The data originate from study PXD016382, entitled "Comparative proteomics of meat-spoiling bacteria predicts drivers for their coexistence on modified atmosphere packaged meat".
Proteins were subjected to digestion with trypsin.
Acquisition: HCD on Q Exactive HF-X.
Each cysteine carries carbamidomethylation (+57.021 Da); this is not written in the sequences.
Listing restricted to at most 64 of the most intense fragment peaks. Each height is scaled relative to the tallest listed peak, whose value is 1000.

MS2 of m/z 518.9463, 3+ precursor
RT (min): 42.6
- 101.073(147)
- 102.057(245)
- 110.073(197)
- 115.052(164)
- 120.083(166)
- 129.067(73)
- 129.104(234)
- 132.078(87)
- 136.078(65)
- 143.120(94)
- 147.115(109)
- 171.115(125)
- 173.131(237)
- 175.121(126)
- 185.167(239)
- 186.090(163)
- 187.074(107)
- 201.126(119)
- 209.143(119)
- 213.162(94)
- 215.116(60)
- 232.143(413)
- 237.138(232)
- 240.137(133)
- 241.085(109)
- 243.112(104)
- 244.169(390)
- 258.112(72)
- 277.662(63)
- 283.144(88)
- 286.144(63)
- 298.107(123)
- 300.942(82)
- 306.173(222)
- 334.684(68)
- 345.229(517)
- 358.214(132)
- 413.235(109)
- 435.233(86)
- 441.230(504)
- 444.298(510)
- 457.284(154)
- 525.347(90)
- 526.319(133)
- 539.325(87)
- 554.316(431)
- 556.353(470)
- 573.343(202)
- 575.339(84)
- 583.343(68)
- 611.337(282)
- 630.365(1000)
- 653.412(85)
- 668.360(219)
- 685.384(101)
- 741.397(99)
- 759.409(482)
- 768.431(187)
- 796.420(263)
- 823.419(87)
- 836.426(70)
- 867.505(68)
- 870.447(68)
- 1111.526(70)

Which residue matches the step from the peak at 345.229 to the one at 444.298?
Delta = 99.069; match: valine (V) (residue mass 99.068).

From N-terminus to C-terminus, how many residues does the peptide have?
It contains 15 residues.

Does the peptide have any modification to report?
No modification to report.

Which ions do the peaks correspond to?
y1 at 175.121 | y2 at 232.143 | y3 at 345.229 | y4 at 444.298 | y5 at 573.343 | y6 at 630.365 | y7 at 759.409 | b2 at 237.138 | b4 at 441.230 | b5 at 554.316 | b5^2 at 277.662 | b6 at 611.337 | b6^2 at 306.173 | b7 at 668.360 | b7^2 at 334.684 | b8 at 796.420 | b11 at 1111.526 | y2-17 at 215.116 | y7-18 at 741.397 | y8-17 at 870.447 | y8-18^2 at 435.233 | a2 at 209.143 | a4 at 413.235 | a5 at 526.319 | a6 at 583.343 | internal GG at 115.052 | internal IG-28 at 143.120 | internal IG at 171.115 | internal VI-28 at 185.167 | internal GQ at 186.090 | internal EG at 187.074 | internal VI at 213.162 | internal GGQ at 243.112 | internal QE at 258.112 | internal GEV at 286.144 | Imm-Q at 101.073 | Imm-E at 102.057 | Imm-H at 110.073 | Imm-F at 120.083

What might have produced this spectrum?
HVGFIGGQEGEVIGR 99%